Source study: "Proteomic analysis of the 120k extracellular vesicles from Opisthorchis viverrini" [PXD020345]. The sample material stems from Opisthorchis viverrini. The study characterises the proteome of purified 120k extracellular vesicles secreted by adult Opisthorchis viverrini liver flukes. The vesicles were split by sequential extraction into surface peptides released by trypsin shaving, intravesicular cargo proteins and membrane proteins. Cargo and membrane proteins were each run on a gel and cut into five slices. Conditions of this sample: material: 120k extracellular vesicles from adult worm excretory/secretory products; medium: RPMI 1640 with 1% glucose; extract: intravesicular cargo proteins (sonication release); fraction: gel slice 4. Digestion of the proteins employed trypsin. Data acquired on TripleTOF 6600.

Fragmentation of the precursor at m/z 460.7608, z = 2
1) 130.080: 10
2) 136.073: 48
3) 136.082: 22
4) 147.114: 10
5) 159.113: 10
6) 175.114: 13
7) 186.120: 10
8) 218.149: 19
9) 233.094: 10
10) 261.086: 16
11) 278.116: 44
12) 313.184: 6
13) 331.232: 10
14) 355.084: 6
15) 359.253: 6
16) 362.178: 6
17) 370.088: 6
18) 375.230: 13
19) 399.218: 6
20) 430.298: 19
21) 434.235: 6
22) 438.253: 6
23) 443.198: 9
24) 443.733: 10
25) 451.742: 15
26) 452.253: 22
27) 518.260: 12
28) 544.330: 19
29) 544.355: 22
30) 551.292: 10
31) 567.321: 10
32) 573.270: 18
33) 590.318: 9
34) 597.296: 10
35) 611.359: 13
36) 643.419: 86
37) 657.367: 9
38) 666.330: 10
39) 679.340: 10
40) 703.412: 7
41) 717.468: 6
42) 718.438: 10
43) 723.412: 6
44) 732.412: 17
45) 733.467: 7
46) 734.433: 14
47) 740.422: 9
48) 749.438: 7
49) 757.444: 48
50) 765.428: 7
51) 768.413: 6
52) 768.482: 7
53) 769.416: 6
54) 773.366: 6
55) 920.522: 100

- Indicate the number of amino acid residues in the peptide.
  Residue count: 8.

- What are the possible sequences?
  * YNVNVIAK (confidence 0.99)

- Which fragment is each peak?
  y1 147.114, y2 218.149, y3 331.232, y4 430.298, y5 544.355, y6 643.419, y7 757.444, b2 278.116, y7-NH3 740.422, b2-NH3 261.086, b5-NH3 573.270, parent-H2O 2+ 451.742, parent-NH3 2+ 452.253, parent 920.522, VNV internal 313.184, Y immonium 136.073

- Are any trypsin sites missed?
  No missed sites.

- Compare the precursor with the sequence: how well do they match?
  Using the theoretical m/z of 460.7636, one obtains an error of -6.2 ppm.

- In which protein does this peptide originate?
  Calcium-transporting ATPase (T265_01286, A0A074ZYQ5), residues 73 to 80; the same sequence is also encoded elsewhere (other genes: 1).

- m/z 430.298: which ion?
  The annotation at m/z 430.298 is y4, which stands for the last 4 residues (VIAK), charge 1+.